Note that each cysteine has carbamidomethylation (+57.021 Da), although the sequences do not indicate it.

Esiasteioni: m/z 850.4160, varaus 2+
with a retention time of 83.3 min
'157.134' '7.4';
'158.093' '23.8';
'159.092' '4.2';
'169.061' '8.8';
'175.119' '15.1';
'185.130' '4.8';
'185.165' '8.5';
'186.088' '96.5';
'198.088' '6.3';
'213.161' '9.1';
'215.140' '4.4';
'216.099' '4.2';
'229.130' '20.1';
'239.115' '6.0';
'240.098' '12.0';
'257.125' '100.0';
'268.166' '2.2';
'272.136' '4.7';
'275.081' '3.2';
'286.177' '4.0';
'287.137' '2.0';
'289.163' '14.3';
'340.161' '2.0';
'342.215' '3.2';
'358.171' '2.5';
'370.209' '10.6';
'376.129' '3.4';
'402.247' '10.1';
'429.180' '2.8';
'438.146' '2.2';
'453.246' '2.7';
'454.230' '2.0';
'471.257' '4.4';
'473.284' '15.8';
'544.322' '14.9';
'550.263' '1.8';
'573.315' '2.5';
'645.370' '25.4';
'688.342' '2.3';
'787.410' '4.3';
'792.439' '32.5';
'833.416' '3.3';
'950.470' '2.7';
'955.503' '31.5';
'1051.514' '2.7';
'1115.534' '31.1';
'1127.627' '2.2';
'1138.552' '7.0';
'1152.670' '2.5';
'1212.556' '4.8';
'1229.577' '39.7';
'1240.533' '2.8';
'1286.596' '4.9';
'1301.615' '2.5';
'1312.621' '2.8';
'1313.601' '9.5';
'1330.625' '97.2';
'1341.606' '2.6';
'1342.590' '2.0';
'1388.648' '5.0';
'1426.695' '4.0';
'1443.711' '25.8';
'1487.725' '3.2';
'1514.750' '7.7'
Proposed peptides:
#1 NAAITNCYFTAAINR (high)
Mods: only the fixed ones | Chemical formula: C73H114N22O23S | Monoisotopic mass: 1698.8148 Da | Error: +1.6 ppm | Intensity explained: 89% | Bonds covered: 13 of 14 | Organism: Bombyx mori | Observed mass: 1698.817 Da | Order not shown by the fragments: N1-A2
Labelled peaks:
ion	m/z
int AI-CO	157.134
a2	158.093
b2-NH3	169.061
y1	175.119
int AI	185.130
b2	186.088
int TN-H2O	198.088
int IT	215.140
int TN	216.099
a3	229.130
b3-H2O	239.115
b3-NH3	240.098
b3	257.125
int AIT-H2O	268.166
y2-NH3	272.136
int NC	275.081
int AIT	286.177
y2	289.163
a4	342.215
b4	370.209
int TNC	376.129
y3	402.247
int NCY	438.146
b5-H2O	453.246
b5-NH3	454.230
b5	471.257
y4	473.284
y5	544.322
y6	645.370
y7	792.439
y8	955.503
y9	1115.534
y10-NH3	1212.556
y10	1229.577
y11-H2O	1312.621
y11-NH3	1313.601
y11	1330.625
y12-NH3	1426.695
y12	1443.711
y13	1514.750

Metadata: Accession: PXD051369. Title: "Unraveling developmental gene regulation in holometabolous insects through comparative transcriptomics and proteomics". The sample was obtained from Bombyx mori. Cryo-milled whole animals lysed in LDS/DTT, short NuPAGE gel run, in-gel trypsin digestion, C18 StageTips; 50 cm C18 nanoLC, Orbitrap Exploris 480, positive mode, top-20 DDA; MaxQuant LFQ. The sample: material: whole animal; time: pupa, day 3 post-pupation; stage: pupa. The protease used was trypsin. Acquired on Orbitrap Exploris 480 with HCD.